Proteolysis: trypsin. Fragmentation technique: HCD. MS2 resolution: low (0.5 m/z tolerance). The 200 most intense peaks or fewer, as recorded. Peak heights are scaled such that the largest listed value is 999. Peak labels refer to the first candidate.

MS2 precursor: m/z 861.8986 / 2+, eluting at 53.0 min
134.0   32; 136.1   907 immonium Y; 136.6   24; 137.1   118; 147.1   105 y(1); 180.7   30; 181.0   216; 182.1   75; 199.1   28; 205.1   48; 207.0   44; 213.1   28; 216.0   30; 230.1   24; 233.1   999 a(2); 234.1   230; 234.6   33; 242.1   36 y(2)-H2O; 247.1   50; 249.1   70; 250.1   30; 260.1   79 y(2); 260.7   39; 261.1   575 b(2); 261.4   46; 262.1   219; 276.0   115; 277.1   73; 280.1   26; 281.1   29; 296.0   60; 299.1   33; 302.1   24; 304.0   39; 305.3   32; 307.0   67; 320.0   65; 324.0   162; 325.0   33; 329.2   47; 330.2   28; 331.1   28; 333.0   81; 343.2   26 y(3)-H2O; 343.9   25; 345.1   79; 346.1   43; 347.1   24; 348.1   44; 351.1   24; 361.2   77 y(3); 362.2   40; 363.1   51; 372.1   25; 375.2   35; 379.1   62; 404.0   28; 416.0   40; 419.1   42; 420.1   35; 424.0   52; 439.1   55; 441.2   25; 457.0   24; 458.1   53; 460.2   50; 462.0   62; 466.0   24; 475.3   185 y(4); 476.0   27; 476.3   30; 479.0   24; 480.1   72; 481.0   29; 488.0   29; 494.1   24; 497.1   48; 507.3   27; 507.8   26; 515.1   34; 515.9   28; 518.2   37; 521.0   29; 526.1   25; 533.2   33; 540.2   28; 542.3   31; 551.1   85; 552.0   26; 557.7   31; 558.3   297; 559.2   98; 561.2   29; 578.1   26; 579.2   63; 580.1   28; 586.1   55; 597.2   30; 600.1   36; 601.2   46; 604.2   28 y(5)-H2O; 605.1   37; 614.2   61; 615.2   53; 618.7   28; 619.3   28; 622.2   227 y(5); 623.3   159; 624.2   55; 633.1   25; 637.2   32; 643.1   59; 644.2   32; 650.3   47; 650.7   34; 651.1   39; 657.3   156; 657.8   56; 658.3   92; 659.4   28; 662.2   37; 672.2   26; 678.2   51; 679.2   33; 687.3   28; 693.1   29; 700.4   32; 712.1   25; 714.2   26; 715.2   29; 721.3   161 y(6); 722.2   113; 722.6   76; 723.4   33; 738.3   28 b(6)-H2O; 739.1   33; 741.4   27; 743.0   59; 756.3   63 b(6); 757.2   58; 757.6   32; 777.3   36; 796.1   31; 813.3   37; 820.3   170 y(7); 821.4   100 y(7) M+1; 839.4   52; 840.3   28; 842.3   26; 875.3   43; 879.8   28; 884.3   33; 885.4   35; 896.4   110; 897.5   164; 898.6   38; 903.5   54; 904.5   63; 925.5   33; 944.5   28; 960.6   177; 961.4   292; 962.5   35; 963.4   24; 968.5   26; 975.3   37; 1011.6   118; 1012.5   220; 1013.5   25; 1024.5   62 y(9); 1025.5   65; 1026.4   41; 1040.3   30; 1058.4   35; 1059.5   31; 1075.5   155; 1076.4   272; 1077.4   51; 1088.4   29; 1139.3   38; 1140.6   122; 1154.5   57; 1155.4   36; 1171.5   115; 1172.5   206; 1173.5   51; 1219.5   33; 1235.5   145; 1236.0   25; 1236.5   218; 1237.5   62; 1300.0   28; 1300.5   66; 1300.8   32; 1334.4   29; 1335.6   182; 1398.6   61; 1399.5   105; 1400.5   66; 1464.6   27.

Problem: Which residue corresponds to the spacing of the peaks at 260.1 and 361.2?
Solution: Observed 101.1, residue mass 101.0, matched to threonine (T).

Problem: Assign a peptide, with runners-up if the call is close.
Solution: {"FLYC(+57.02)DGM(+15.99)VVM(+15.99)NTLK": "99%"}

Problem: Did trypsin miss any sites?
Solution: The peptide contains none.